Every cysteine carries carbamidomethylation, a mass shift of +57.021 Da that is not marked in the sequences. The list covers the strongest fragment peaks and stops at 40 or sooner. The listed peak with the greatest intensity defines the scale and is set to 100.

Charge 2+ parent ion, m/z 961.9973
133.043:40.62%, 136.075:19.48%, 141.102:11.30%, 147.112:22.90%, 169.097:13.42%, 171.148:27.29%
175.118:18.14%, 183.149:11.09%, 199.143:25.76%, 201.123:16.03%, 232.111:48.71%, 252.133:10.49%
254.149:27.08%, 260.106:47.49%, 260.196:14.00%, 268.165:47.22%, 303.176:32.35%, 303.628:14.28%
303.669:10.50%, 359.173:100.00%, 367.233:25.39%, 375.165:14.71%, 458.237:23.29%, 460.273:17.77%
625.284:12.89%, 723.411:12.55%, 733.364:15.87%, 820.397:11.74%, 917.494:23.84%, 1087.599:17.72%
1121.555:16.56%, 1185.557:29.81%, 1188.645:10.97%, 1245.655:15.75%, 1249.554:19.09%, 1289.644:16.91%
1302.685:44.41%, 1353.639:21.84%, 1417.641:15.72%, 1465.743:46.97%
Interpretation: VVCVYGGTGISEQIAELK (0.99)
Molecular formula: C84H139N21O28S
Calculated mass: 1921.9819 Da
Precursor mass error: -1.0 ppm
Matched intensity: 58%
Bonds covered: 11 of 17
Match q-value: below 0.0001
Taxon: Homo sapiens
Neutral mass: 1921.980 Da
Residues whose order the peaks leave open: G9-I10, S11-I14, A15-E16
What each peak is: {"C(cam) immonium": 133.04, "Y immonium": 136.08, "y1": 147.11, "a2": 171.15, "b2": 199.14, "internal IS": 201.12, "internal VC-CO": 232.11, "internal VC": 260.11, "y2": 260.20, "b3": 359.17, "b4": 458.24, "y4": 460.27, "y8": 917.49, "y10": 1087.60, "y11": 1188.65, "y12": 1245.66, "y13": 1302.69, "y14": 1465.74}

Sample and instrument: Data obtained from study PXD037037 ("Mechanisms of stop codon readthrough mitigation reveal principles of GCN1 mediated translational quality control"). Species in the dataset: Caenorhabditis elegans and Homo sapiens. The sample was digested using trypsin. The spectra come from Q Exactive HF, and fragmentation was by HCD.